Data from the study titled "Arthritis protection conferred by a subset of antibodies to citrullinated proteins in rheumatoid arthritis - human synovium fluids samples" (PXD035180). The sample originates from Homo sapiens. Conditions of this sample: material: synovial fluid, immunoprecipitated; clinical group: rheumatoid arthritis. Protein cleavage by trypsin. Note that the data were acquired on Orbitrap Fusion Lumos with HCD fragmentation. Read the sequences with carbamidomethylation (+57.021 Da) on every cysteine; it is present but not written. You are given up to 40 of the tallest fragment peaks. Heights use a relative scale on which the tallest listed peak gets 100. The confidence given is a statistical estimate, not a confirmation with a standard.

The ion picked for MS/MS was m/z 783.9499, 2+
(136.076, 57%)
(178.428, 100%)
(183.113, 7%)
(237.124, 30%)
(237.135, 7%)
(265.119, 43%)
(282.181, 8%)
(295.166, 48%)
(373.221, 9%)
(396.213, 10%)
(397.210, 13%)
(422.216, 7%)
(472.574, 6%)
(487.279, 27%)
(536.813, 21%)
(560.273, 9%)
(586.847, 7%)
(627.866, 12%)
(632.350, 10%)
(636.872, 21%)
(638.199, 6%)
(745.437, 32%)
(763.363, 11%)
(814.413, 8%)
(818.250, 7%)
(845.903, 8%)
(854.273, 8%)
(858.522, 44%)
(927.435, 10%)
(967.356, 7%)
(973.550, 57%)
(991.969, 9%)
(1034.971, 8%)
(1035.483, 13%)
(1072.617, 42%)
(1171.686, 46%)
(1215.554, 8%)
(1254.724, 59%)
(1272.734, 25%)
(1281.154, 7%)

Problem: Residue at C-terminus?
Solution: Leucine or isoleucine (L/I).

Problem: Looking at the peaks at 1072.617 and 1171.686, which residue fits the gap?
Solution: The difference is 99.069, which corresponds to valine (V), residue mass 99.068.

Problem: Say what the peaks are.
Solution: y2 (295.17); y3 (396.21); b2 (237.14); b4 (422.22); b6 (632.35); b7 (745.44); b7^2 (373.22); b8 (858.52); b9 (973.55); b9^2 (487.28); b10 (1072.62); b10^2 (536.81); b11 (1171.69); b12 (1272.73); b12^2 (636.87); b12-18 (1254.72); b12-18^2 (627.87); int. TY-28 (237.12); int. TY (265.12); Imm-Y (136.08)

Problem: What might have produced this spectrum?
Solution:
- VHANPLLIDVVTYL (prob. 0.99)

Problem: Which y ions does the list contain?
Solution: y2 and y3.

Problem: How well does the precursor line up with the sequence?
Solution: m/z (calc) = 783.9481; error = +2.2 ppm.

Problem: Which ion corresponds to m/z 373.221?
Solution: The peak at m/z 373.221 is the ion b7^2, which here means the first 7 residues (VHANPLL), charge 2+.

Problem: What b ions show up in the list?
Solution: b2, b4, b6, b7, b8, b9, b10, b11 and b12.